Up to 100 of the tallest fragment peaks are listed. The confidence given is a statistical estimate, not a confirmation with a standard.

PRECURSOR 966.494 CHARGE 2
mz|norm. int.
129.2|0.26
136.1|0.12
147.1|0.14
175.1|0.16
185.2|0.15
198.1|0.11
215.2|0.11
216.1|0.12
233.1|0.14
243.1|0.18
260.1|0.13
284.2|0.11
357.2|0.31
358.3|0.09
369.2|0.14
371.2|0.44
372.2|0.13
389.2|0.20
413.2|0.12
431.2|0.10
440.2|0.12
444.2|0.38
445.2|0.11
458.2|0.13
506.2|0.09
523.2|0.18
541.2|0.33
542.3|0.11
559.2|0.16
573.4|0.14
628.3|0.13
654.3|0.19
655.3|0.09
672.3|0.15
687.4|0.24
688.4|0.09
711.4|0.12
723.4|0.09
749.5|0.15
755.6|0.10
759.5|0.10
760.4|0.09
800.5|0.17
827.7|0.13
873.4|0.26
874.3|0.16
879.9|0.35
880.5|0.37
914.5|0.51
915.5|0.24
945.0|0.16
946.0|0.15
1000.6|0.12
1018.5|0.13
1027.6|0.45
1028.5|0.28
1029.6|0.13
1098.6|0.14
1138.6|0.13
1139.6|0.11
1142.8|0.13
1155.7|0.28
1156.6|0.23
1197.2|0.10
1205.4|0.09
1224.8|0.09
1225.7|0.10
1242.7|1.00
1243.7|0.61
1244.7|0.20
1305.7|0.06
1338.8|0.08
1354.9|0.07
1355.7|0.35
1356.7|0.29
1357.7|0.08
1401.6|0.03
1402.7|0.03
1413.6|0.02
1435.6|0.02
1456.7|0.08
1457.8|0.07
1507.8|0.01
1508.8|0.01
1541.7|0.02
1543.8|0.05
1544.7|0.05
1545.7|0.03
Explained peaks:
y1 147.1
y2 260.1
y3 357.2
y4 444.2
y5 573.4
y6 687.4
y7 800.5
y8 914.5
y9 1027.6
y10 1155.7
y11 1242.7
y12 1355.7
y13 1456.7
y14 1543.8
b3 389.2
b9 1018.5
y1-H2O 129.2
y11-NH3 1225.7
y12-NH3 1338.8
b2-H2O 243.1
b3-H2O 371.2
b4-H2O 458.2
b5-H2O 559.2
b6-H2O 672.3
a2 233.1
y3 M+1 358.3
y4 M+1 445.2
y6 M+1 688.4
y8 M+1 915.5
y9 M+1 1028.5
y10 M+1 1156.6
y11 M+1 1243.7
y12 M+1 1356.7
y13 M+1 1457.8
y14 M+1 1544.7
Candidates: {"EMQSTLSQLNLNESPIK": "99%"}
Modifications: none | Elemental formula: C81H138N22O30S | Explained intensity: 56% | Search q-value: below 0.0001 | Protein match: BRCA1-A complex subunit RAP80 (Uimc1, Q5U5Q9) | Taxon: Mus musculus | Order taken from the database: E1-Q3

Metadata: The sample was taken from Mus musculus. Conditions of this sample: strain: TX1072 female embryonic stem cell line or derived clone; material: embryonic stem cell nuclear extract; extract: anti-FLAG immunoprecipitation, on-bead digest. The peptides come from proteins digested with trypsin. The spectra come from Orbitrap Fusion, and fragmentation was by HCD. Fragment tolerance: 0.5 m/z.